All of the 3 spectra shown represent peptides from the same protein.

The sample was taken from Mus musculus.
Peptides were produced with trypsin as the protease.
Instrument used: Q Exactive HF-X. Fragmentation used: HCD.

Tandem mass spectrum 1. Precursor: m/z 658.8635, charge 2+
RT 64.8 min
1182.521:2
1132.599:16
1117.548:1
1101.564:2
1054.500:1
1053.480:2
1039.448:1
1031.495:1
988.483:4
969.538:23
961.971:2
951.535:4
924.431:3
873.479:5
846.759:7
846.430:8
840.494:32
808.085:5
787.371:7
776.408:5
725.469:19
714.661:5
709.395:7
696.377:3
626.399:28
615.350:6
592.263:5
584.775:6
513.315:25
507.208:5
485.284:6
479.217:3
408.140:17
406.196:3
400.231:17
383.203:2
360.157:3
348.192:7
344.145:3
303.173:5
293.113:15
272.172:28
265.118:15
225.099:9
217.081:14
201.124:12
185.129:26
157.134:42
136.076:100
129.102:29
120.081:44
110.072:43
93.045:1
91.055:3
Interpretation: ALYEDVILQPR 0.99
Marked peaks: immonium Y 136.076, a2 157.134, b2 185.129, int YE-CO 265.118, y2 272.172, int YE 293.113, int EDV 344.145, b3 348.192, y3-NH3 383.203, y3 400.231, int LYE 406.196, int YED 408.140, int YEDV 507.208, y4 513.315, b5 592.263, y5 626.399, y6 725.469, y7 840.494, y8-H2O 951.535, y8 969.538, y9 1132.599

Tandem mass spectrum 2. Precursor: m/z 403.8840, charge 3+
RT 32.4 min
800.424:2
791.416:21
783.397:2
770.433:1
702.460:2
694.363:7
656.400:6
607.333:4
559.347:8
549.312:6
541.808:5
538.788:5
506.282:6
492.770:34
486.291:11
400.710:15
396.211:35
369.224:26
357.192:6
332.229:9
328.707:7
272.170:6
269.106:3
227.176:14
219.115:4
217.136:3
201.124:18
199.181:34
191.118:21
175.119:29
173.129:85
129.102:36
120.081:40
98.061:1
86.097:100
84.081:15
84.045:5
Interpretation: TVAFPSTHPPR 0.99
Marked peaks: immonium F 120.081, a2 173.129, y1 175.119, int AF-CO 191.118, b2 201.124, int AF 219.115, y2 272.170, y3 369.224, y7²⁺ 396.211, y4 506.282, y5 607.333, y6 694.363, y7 791.416

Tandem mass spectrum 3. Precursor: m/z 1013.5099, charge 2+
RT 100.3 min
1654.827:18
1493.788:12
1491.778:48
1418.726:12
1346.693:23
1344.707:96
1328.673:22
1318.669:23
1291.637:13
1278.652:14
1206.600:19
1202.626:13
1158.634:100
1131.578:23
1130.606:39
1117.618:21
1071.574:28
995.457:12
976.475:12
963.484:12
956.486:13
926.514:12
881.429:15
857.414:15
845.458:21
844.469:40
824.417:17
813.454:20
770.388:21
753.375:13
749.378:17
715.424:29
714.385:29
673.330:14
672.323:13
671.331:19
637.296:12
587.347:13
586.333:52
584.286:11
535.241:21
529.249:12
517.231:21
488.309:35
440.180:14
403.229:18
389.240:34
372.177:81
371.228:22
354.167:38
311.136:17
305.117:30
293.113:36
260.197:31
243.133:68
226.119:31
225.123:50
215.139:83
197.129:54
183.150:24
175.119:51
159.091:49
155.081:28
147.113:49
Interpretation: EIEYFWSNIEQVVEIK 0.99
Marked peaks: y1 147.113, immonium W 159.091, a2 215.139, b2-H2O 225.123, b2 243.133, y2 260.197, int EY 293.113, int YF 311.136, b3-H2O 354.167, y3-H2O 371.228, b3 372.177, y3 389.240, int EYF 440.180, y4 488.309, b4-H2O 517.231, b4 535.241, y6 715.424, y7 844.469, y10 1158.634, y11 1344.707, y12 1491.778, y13 1654.827

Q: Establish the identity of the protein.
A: E1A-binding protein p400 (Ep400, Q8CHI8).